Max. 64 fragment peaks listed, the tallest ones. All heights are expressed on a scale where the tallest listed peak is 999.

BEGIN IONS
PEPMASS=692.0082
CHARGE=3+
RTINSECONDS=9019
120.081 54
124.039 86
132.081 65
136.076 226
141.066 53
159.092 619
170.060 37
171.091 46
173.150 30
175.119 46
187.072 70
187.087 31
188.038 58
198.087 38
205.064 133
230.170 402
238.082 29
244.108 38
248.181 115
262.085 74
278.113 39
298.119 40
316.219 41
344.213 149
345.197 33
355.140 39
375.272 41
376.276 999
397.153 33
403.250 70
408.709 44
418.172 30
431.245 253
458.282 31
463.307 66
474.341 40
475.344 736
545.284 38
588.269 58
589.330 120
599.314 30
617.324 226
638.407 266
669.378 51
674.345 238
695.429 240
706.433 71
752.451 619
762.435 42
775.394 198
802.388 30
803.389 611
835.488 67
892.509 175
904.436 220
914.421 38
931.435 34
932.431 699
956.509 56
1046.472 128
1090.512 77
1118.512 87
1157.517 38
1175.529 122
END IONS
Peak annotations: 376.28 -> y1+, 475.34 -> y2+, 638.41 -> y3+, 695.43 -> y4+, 752.45 -> y5+, 956.51 -> y7+, 344.21 -> b1+, 431.25 -> b2+, 617.32 -> b3+, 674.35 -> b4+, 803.39 -> b5+, 932.43 -> b6+, 1118.51 -> b7+, 1175.53 -> b8+, 835.49 -> y6-CH4SO+, 892.51 -> y7-CH4SO+, 599.31 -> b3-H2O+, 914.42 -> b6-H2O+, 1157.52 -> b8-H2O+, 316.22 -> a1+, 403.25 -> a2+, 589.33 -> a3+, 775.39 -> a5+, 904.44 -> a6+, 1090.51 -> a7+, 187.07 -> GE internal, 205.06 -> GM(+15.99) internal, 244.11 -> WG internal, 262.09 -> GM(+15.99)G internal, 278.11 -> GGY internal, 136.08 -> immonium Y, 159.09 -> immonium W, 230.17 -> cleaved tag
Putative IDs:
1. (+229.16)-NSWGEEWGM(+15.99)GGYVK(+229.16) (confidence 0.99)
Mods: a TMT 6/10/11-plex tag on the N-terminus, oxidation on M9 and a TMT 6/10/11-plex tag on K14
Elemental formula: C88[13C]8H138N20[15N]2O27S
Calculated monoisotopic mass: 2073.0032 Da
Intensity explained: 84%
Bonds covered: 13 of 13
Protein match: Procathepsin L (CTSL, P07711)

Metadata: Sample organism: Homo sapiens. Sample details: material: lung tissue; clinical group: never-smoker lung adenocarcinoma without EGFR or ALK alteration; extract: tryptic peptides, high-pH reversed-phase fraction, global proteome; fraction: 16. Proteins were digested with trypsin. Tandem mass spectra were obtained on Q Exactive by means of HCD fragmentation.